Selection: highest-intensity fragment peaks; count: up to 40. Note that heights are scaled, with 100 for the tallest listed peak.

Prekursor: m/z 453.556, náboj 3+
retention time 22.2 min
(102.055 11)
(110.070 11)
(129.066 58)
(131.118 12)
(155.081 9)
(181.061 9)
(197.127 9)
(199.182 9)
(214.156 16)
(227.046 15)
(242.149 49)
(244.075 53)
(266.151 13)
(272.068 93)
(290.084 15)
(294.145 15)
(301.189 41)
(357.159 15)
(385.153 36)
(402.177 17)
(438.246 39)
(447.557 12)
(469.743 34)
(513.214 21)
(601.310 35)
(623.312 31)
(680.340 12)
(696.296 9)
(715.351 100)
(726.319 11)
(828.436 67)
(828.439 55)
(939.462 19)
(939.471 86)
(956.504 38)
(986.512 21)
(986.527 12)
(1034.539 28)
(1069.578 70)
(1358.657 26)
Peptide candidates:
  EC[Carbamidomethyl]LQINYHGPK 99%
Molecular formula: C59H91N17O18S
Monoisotopic mass: 1357.6449 Da
Matched intensity: 63%
Protein: Short-chain dehydrogenase/reductase (LOC101501892, A0A1S3EJC8)
Residues: 134-144
Protein's organism: Cicer arietinum
Order not shown by the fragments: E1-C2, G9-K11
Assigned peaks: y3 = 301.189 | y4 = 438.246 | y5 = 601.310 | y6 = 715.351 | y7 = 828.436 | y8 = 956.504 | y9 = 1069.578 | b2 = 290.084 | y8-NH3 = 939.471 | b2-H2O = 272.068 | b3-H2O = 385.153 | b4-H2O = 513.214 | a1 = 102.055 | precursor-H2O(3+) = 447.557 | precursor = 1358.657 | int GP = 155.081 | int LQ-CO = 214.156 | int LQ = 242.149 | immonium H = 110.070

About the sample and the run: Species: Cicer arietinum. Phenol extraction with methanolic ammonium acetate precipitation, TFE-based in-solution trypsin digestion, TiO2 phosphopeptide enrichment; LC-MS/MS on TripleTOF 6600. Proteins were proteolysed with trypsin. The instrument used was TripleTOF 6600.